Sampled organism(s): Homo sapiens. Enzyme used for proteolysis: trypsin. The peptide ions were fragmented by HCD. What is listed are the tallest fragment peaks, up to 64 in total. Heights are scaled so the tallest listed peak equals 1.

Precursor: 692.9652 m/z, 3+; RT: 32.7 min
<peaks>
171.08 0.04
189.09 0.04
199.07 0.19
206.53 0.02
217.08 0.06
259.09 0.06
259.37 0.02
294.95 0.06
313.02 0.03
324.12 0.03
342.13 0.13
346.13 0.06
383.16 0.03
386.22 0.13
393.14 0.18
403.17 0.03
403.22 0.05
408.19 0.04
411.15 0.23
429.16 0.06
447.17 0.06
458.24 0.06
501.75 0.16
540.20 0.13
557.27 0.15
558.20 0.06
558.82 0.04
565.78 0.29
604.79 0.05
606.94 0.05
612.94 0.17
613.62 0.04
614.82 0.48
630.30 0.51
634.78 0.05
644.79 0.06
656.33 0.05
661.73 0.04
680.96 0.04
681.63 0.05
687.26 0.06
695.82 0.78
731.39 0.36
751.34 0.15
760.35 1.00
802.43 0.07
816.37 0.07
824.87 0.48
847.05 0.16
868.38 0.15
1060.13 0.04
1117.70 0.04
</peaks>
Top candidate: (pyro)-QETSEEMEQSGEASGKPNR
Probability: 0.99
Calculated monoisotopic mass: 2075.8702 Da; Error: +1.7 ppm; From protein: PiggyBac transposable element-derived protein 1 (PGBD1, Q96JS3); Position in protein: 272-290; Protein's organism: Homo sapiens
Identified fragments:
- 171.08: internal-TS-18
- 189.09: internal-TS
- 199.07: internal-SE-18
- 217.08: internal-SE
- 259.09: internal-EE
- 324.12: b3-18
- 342.13: b3
- 346.13: internal-SEE
- 386.22: y3
- 411.15: b4-18
- 429.16: b4
- 447.17: internal-ETSE
- 458.24: y9(2+)
- 501.75: y10(2+)
- 540.20: b5-18
- 557.27: y11-17(2+)
- 558.20: b5
- 565.78: y11(2+)
- 612.94: y17(3+)
- 630.30: y12(2+)
- 695.82: y13(2+)
- 751.34: y14-18(2+)
- 760.35: y14(2+)
- 824.87: y15(2+)
- 868.38: y16(2+)